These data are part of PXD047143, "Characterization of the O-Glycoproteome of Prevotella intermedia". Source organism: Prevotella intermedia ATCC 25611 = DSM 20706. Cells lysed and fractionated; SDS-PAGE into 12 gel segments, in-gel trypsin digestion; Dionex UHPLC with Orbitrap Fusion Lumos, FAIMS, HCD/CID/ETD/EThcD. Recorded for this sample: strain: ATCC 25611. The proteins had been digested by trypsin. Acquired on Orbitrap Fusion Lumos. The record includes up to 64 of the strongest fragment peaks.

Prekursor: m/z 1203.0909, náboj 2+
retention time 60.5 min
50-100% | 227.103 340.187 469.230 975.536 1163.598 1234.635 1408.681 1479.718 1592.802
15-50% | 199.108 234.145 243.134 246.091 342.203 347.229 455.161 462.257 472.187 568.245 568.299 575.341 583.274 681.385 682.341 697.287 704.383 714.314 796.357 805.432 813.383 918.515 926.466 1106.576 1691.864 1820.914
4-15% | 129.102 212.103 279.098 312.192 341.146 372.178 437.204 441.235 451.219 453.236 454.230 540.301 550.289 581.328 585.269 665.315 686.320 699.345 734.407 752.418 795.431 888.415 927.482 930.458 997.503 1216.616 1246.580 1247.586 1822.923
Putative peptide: MNPELEVLAC(+71.04)AGMGLTELDLSK (90%)
Chemical formula: C102H173N25O35S3
Precursor error: -0.6 ppm
Share of listed intensity explained: 86%
Stretches of unproven order: M1-N2, P3-E4, S21-K22
Interpreted peaks: 129.102: y1-H2O | 199.108: internal PE-CO | 212.103: internal NP | 227.103: internal PE | 234.145: y2 | 243.134: internal EL | 246.091: b2 | 340.187: internal PEL | 341.146: internal NPE | 342.203: internal LEV | 347.229: y3 | 372.178: internal ELE | 454.230: internal NPEL | 455.161: b4-NH3 | 462.257: y4 | 469.230: internal PELE | 472.187: b4 | 568.245: b5-NH3 | 568.299: internal PELEV | 575.341: y5 | 585.269: b5 | 681.385: internal PELEVL | 686.320: a6 | 697.287: b6-NH3 | 704.383: y6 | 714.314: b6 | 796.357: b7-NH3 | 805.432: y7 | 813.383: b7 | 918.515: y8 | 926.466: b8 | 975.536: y9 | 997.503: b9 | 1106.576: y10 | 1163.598: y11 | 1216.616: y12-H2O | 1234.635: y12 | 1408.681: y13 | 1479.718: y14 | 1592.802: y15 | 1691.864: y16 | 1820.914: y17